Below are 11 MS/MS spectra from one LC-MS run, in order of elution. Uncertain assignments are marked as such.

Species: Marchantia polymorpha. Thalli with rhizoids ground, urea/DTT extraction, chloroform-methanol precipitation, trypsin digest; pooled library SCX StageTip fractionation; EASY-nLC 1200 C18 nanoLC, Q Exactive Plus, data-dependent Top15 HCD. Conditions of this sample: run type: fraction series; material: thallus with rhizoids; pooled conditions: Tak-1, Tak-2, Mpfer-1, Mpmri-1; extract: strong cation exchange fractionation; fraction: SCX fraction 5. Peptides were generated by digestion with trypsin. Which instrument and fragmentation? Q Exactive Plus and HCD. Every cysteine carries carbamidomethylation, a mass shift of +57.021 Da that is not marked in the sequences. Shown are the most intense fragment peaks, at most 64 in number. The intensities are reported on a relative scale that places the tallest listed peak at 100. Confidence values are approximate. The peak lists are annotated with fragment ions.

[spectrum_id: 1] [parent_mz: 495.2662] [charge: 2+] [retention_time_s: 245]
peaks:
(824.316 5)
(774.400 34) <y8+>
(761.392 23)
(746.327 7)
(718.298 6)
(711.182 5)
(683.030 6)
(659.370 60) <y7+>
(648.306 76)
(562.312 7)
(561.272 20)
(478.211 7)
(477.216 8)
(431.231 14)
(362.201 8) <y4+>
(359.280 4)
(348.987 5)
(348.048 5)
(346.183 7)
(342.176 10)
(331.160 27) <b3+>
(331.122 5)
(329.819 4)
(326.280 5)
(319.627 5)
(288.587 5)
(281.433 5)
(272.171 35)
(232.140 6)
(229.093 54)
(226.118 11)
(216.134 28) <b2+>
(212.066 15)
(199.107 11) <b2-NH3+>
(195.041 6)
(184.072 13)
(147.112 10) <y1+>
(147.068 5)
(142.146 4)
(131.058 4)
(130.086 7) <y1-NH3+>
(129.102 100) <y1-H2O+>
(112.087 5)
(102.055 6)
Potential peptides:
- SKDPTVSGAK (0.90)
Precursor mass error: -1.1 ppm
Another precursor seems to contribute: NNISSQNGR [z=2] - 229.09 [b2+], 232.14 [y2+], 342.18 [b3+], 346.18 [y3+], 561.27 [y5+], 648.31 [y6+], 761.39 [y7+]

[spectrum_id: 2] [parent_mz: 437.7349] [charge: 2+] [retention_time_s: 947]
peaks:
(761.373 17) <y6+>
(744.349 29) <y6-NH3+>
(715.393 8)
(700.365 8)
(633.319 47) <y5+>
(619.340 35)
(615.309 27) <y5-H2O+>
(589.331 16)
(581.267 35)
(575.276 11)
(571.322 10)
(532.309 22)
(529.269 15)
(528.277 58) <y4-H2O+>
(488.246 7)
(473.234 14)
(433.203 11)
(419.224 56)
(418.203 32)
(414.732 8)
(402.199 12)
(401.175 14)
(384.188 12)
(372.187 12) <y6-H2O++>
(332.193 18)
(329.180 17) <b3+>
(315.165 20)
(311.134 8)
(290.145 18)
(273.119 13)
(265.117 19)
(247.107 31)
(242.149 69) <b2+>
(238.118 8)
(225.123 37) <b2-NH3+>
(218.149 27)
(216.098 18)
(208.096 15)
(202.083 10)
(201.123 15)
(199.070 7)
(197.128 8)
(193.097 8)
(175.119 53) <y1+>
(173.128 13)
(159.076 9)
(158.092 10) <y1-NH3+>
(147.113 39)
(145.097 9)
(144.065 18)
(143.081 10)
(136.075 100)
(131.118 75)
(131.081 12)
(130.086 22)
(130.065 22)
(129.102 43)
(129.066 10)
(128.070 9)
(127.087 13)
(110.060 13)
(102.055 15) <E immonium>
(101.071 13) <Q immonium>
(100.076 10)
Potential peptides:
- IQSELER (0.50)

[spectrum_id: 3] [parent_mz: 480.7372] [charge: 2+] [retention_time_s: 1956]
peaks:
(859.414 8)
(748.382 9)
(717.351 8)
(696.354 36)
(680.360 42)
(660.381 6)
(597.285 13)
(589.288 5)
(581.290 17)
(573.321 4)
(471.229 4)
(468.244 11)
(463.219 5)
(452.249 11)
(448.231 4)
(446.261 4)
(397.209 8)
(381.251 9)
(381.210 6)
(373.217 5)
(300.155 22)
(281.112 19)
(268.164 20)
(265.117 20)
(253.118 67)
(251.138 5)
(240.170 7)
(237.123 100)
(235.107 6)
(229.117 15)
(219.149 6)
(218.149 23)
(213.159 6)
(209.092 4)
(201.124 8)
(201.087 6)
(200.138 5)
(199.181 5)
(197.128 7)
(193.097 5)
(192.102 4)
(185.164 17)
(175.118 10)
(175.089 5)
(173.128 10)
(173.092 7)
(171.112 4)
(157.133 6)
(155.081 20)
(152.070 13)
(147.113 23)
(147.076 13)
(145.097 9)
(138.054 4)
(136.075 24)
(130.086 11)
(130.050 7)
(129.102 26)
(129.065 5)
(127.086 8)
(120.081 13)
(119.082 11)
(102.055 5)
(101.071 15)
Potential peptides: no peptide assigned

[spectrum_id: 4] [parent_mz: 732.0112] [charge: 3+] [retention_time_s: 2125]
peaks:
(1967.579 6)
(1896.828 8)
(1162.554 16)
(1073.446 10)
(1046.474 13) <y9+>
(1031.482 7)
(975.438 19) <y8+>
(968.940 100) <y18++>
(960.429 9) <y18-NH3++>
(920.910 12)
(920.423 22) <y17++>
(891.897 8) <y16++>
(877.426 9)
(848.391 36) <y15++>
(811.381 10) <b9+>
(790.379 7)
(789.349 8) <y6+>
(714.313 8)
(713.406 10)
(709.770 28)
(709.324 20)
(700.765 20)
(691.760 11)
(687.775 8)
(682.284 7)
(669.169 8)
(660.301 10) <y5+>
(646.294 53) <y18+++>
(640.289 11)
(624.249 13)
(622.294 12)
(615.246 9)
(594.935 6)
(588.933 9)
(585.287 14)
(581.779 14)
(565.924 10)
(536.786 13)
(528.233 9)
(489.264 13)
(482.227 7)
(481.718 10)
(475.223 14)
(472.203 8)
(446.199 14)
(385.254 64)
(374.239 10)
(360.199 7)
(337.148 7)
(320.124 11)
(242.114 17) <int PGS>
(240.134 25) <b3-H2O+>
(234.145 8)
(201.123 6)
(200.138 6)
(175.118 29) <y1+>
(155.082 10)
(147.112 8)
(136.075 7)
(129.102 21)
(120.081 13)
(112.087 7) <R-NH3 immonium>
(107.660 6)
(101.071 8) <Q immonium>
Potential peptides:
- ASVPGSPQSAEHASVEQNNER (0.99)
Precursor mass error: +3.2 ppm

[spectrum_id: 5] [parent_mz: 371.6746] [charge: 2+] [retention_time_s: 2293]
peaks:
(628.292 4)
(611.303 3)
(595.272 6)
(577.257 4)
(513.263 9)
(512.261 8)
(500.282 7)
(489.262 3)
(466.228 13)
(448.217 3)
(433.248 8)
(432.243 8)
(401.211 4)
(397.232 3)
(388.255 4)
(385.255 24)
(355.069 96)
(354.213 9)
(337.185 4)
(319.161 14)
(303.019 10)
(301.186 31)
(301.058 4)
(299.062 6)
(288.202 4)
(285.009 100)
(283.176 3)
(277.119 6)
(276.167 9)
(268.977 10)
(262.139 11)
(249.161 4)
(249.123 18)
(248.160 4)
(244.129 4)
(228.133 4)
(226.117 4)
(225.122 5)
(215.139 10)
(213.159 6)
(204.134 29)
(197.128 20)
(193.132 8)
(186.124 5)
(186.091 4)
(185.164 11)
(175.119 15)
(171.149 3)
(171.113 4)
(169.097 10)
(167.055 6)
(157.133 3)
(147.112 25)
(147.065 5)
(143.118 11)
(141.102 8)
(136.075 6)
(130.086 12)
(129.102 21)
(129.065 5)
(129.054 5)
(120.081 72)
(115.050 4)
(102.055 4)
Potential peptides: no confident match

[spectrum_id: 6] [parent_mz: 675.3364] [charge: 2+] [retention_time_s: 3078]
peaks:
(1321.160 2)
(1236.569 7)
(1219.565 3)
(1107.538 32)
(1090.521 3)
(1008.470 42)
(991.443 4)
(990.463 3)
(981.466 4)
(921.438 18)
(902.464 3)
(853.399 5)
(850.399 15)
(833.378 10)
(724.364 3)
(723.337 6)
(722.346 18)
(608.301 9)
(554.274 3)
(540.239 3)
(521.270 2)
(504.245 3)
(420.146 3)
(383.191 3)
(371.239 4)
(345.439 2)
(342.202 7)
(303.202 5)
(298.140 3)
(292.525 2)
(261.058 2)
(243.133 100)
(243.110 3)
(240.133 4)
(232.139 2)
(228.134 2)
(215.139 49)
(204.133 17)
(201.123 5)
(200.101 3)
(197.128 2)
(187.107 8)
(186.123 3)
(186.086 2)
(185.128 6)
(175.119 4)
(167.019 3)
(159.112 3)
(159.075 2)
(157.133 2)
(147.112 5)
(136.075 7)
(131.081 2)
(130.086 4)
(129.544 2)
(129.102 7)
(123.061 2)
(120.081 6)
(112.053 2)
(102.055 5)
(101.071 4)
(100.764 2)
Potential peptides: not identified

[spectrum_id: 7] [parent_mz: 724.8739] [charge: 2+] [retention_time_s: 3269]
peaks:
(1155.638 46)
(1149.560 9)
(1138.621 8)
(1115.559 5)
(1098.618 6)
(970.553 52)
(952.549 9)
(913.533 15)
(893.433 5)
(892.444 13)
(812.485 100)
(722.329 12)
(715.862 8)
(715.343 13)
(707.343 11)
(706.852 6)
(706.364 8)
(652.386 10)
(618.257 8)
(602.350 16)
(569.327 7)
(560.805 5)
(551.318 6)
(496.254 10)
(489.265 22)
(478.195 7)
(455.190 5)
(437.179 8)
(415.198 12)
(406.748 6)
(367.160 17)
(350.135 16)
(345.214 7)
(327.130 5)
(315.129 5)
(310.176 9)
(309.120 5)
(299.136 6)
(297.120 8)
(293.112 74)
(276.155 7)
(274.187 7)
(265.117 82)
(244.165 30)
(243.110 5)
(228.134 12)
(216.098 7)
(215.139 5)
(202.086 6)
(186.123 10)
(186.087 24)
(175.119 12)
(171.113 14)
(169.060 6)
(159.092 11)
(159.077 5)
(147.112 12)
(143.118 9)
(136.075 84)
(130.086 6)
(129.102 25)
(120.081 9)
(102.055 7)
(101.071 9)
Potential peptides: no confident match

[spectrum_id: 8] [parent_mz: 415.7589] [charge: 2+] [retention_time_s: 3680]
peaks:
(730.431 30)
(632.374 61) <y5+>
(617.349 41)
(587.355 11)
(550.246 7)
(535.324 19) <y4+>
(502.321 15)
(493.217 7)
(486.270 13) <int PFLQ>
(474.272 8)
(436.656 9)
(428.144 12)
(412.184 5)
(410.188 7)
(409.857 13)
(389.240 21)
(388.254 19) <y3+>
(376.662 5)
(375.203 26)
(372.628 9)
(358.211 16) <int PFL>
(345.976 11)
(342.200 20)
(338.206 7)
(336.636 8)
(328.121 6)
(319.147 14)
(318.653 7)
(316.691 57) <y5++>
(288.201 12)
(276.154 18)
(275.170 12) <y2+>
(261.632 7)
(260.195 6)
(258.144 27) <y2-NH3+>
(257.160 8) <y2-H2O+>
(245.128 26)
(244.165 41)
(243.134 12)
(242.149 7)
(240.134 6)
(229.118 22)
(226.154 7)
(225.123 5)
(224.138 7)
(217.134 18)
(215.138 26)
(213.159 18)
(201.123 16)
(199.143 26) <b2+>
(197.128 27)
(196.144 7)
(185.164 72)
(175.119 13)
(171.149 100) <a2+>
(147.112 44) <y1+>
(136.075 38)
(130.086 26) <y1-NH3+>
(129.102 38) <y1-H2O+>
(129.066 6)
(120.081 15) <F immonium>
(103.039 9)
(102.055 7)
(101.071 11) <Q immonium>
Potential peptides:
- VVPFLQK (0.90)
Precursor mass error: -3.5 ppm

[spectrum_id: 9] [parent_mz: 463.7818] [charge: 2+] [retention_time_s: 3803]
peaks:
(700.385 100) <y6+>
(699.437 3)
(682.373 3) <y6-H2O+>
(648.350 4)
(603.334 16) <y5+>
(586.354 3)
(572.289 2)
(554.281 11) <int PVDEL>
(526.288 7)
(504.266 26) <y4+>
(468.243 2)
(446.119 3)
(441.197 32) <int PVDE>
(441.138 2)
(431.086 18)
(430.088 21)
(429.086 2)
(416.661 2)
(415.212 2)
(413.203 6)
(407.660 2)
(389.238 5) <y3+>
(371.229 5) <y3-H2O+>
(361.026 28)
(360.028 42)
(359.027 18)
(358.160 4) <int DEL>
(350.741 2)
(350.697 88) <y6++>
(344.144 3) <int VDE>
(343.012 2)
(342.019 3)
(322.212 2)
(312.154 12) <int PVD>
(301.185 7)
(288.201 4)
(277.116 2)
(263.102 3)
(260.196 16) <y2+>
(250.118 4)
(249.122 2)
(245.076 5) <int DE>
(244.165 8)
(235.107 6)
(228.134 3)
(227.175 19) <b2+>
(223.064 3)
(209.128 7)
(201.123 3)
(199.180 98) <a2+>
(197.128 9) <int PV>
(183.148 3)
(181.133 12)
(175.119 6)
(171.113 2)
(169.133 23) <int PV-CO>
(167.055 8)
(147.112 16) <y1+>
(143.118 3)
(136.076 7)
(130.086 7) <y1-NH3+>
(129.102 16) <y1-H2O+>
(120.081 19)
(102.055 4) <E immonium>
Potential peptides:
- LIPVDELK (0.98)
Precursor mass error: +0.7 ppm

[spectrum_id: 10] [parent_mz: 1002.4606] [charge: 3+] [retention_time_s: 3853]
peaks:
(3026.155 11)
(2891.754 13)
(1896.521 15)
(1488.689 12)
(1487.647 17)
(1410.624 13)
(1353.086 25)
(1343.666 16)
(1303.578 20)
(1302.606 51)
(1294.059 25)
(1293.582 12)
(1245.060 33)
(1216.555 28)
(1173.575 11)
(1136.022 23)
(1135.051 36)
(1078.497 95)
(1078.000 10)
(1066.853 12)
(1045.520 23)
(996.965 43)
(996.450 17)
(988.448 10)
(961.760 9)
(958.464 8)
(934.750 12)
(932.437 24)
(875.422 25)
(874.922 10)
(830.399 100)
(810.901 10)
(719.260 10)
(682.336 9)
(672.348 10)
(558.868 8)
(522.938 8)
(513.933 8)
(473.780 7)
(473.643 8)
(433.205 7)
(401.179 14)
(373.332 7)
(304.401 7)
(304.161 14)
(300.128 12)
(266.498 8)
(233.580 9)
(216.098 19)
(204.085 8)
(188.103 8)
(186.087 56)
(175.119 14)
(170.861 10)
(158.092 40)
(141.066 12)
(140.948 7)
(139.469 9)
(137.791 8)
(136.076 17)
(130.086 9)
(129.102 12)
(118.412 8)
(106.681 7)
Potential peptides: no confident match

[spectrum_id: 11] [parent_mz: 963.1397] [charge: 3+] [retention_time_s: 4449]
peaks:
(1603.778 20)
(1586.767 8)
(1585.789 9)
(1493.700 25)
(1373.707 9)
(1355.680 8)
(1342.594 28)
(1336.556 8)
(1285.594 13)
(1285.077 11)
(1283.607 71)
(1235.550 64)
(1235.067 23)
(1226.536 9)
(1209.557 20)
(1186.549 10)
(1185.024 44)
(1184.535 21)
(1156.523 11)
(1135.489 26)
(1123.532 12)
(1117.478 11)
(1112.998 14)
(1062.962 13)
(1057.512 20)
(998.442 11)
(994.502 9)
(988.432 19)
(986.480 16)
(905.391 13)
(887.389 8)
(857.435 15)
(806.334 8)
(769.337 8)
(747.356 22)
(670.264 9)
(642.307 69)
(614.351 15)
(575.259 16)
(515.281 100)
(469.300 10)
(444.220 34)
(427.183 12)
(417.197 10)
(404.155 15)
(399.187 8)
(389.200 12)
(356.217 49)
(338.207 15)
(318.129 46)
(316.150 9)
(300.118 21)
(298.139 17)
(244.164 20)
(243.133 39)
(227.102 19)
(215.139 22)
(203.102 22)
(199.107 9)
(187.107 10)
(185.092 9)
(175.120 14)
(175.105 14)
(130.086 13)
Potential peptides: unknown